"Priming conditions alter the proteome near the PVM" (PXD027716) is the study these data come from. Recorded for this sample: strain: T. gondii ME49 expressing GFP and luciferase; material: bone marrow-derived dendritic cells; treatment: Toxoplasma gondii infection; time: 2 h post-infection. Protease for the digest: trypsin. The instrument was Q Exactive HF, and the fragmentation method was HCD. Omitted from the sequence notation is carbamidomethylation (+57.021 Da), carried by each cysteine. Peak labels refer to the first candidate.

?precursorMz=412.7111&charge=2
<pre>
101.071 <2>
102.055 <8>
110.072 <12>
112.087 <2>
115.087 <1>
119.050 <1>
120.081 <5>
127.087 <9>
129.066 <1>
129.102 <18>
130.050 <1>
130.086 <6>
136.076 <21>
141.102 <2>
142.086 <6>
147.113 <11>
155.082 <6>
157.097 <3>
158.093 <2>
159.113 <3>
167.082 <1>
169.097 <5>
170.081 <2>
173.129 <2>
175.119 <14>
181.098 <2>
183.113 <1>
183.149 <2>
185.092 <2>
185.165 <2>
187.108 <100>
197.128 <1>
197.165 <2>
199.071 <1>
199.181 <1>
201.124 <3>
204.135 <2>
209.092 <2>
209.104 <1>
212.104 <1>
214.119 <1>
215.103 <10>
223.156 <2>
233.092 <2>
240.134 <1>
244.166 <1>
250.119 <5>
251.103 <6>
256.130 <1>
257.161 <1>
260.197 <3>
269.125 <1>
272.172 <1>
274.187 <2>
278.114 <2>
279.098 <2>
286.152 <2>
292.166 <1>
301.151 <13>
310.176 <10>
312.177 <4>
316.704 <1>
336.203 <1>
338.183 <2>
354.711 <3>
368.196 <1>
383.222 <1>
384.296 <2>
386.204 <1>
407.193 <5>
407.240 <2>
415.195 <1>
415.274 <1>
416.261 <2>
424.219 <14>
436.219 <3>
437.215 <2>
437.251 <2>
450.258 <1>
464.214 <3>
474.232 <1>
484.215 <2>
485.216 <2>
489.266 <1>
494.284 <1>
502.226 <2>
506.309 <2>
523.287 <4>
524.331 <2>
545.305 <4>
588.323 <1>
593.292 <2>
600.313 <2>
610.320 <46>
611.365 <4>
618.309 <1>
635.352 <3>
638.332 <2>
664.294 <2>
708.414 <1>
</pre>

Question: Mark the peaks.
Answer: 129.102 y1-18; 130.086 y1-17; 136.076 immonium Y; 147.113 y1; 187.108 a2; 214.119 internal VN; 215.103 b2; 250.119 internal NY-28; 278.114 internal NY; 292.166 y2-18; 301.151 internal SVN; 310.176 y2; 407.193 y3-17; 424.219 y3; 464.214 internal SVNY; 523.287 y4; 593.292 y5-17; 610.320 y5

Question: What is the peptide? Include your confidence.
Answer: {"DVSVNYK": 0.99}

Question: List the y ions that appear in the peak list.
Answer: y1, y2, y3, y4 and y5.

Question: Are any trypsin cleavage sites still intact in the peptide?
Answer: Missed sites: 0.

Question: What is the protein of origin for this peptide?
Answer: Sulfide:quinone oxidoreductase, mitochondrial (Sqor, Q9R112), residues 254 to 260.